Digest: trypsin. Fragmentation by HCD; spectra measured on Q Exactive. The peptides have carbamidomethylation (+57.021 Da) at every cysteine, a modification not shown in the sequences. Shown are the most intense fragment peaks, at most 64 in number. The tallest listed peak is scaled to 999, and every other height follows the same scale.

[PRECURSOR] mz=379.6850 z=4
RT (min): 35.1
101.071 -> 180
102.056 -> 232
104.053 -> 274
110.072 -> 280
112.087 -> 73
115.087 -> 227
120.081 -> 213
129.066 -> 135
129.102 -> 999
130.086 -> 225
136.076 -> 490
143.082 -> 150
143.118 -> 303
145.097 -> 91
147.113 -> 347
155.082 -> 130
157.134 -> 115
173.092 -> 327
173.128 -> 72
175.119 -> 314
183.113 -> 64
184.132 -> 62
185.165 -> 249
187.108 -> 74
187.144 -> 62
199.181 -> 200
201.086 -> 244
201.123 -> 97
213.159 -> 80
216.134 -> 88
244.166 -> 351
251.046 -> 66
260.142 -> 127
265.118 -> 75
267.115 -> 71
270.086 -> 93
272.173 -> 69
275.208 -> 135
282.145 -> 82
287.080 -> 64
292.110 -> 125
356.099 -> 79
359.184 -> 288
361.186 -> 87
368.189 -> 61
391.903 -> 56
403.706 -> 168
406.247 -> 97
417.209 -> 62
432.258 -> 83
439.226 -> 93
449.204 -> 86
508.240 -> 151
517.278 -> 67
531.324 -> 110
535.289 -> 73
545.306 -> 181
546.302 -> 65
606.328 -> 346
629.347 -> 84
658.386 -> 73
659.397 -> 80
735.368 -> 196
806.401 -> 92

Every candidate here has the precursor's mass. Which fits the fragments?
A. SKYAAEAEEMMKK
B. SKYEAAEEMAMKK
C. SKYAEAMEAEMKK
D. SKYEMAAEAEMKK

Choice D (SKYEMAAEAEMKK).

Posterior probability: 0.99
Assignments: y1 +K at 147.113 | y2 +K at 275.208 | y3 +M at 406.247 | y4 +E at 535.289 | y5 +A at 606.328 | y6 +E at 735.368 | y6²⁺ at 368.189 | y7 +A at 806.401 | y7²⁺ at 403.706 | y8²⁺ +A at 439.226 | b2 +SK at 216.134 | b4 +YE at 508.240 | y1-H2O at 129.102 | y1-NH3 at 130.086 | y4-H2O at 517.278 | y6-H2O²⁺ at 359.184 | b3-H2O at 361.186 | imm E at 102.056 | imm M at 104.053 | imm Y at 136.076